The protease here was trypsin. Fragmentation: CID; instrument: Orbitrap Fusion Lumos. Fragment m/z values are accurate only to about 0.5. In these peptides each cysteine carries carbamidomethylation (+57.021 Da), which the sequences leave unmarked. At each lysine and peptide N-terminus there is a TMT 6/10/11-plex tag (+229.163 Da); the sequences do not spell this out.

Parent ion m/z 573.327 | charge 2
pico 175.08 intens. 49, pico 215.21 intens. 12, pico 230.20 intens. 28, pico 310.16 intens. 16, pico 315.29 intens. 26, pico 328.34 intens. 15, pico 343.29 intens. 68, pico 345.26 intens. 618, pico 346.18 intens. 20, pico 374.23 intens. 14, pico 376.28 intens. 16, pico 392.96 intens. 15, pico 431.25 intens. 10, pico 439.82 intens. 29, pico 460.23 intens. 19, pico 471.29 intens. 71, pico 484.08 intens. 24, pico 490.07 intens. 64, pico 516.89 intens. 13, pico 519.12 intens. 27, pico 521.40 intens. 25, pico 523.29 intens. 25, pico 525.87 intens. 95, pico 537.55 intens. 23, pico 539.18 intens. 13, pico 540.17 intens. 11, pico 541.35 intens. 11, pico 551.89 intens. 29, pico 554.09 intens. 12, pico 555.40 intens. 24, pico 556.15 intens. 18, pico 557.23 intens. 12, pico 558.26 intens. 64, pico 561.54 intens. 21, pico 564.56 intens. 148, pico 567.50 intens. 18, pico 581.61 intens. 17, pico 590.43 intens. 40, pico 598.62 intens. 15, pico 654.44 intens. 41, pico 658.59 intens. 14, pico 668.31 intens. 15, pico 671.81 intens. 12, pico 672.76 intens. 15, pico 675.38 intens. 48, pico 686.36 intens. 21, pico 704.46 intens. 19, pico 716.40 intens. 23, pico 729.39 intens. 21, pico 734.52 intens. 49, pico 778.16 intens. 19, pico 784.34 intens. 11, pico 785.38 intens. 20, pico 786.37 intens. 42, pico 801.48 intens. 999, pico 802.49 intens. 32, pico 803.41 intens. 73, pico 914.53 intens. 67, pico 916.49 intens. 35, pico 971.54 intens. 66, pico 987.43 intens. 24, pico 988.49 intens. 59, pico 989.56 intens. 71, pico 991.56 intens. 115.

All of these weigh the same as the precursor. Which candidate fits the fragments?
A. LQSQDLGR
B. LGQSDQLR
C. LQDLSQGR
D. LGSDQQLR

A, which is LQSQDLGR. Count the b and y ions that match: 13 for A, 4 for B, 8 for C and 4 for D.

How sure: 99%
Assignments: 801.48 [b5], 345.26 [y3], 564.56 [precursor-H2O²⁺], 803.41 [y7], 471.29 [b2], 343.29 [b1], 914.53 [b6], 971.54 [b7], 558.26 [b3], 175.08 [y1], 675.38 [y6], 786.37 [y7-NH3], 802.49 [b5 M+1], 315.29 [a1], 686.36 [b4], 785.38 [y7-H2O]